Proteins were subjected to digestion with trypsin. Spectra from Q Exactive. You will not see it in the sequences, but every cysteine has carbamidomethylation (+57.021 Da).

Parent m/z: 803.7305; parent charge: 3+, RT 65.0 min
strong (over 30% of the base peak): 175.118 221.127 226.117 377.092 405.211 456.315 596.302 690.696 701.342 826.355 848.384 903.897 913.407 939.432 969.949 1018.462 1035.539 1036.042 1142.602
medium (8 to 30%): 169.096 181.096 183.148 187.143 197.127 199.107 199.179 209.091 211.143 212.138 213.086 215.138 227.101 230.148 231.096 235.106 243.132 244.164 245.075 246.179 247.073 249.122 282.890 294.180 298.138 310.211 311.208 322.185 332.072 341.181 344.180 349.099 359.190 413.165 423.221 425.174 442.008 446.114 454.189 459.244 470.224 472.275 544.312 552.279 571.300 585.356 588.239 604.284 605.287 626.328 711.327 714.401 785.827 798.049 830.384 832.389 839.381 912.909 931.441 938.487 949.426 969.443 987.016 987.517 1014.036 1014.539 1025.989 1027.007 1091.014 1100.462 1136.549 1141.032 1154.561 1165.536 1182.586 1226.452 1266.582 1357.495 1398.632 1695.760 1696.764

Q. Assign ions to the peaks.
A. y_1 +R (175.118) | y_2 +F (322.185) | y_3 +H (459.244) | y_4 +H (596.302) | y_5 +D (711.327) | y_6 +D (826.355) | y_7 +L (939.432) | y_7^2 (470.224) | y_9 +SK (1154.561) | y_11 +DE (1398.632) | y_14 +PEA (1695.760) | y_14^2 (848.384) | y_15^2 +E (912.909) | y_16^2 +I (969.443) | y_17^2 +L (1025.989) | y_19^2 +TE (1141.032) | b_2 +KT (230.148) | b_3 +E (359.190) | b_4 +L (472.275) | b_5 +I (585.356) | b_6 +E (714.401) | y_9-H2O (1136.549) | y_10-NH3 (1266.582) | y_14-H2O^2 (839.381) | y_15-H2O^2 (903.897) | b_2-H2O (212.138) | b_3-H2O (341.181) | precursor-NH3^3 (798.049) | int. PEA (298.138) | int. TEL (344.180) | int. PEAD (413.165) | y_15^2 13C (913.407) | y_16^2 13C (969.949) | y_14 13C (1696.764)

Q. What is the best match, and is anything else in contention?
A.
  KTELIEPEADESKLDDHHFR (prob. 99%)